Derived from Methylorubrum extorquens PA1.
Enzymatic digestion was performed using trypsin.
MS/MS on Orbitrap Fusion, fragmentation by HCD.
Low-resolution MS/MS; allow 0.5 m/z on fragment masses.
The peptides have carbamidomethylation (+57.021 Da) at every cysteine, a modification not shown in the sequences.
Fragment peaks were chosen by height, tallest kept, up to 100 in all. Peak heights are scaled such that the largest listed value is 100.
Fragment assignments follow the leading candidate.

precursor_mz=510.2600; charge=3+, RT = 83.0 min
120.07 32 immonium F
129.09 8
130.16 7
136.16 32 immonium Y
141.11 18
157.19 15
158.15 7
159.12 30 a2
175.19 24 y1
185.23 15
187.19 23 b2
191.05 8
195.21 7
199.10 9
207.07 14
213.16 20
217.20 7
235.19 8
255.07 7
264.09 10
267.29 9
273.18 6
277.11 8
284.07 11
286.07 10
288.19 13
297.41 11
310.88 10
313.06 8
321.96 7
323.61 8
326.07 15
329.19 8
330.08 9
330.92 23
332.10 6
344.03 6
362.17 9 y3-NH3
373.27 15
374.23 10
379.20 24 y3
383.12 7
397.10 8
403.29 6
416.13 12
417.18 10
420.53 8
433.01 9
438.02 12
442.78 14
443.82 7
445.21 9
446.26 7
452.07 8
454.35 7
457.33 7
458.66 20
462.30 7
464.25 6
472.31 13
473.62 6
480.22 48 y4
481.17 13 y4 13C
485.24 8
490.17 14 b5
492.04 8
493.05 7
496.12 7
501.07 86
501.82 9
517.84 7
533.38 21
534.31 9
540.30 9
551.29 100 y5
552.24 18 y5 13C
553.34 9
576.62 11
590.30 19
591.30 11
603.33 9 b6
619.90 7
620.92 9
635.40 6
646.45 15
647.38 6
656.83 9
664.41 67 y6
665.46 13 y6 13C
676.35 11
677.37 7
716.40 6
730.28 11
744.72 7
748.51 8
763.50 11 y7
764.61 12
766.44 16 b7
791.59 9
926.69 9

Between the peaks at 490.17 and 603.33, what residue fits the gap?
Gap: 113.16 | Match: leucine or isoleucine (L/I) | Residue mass: 113.08

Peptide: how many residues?
Its length is 14 residues.

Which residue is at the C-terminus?
R = arginine.

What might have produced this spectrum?
ADSSELYVLATGFR (prob. 0.99)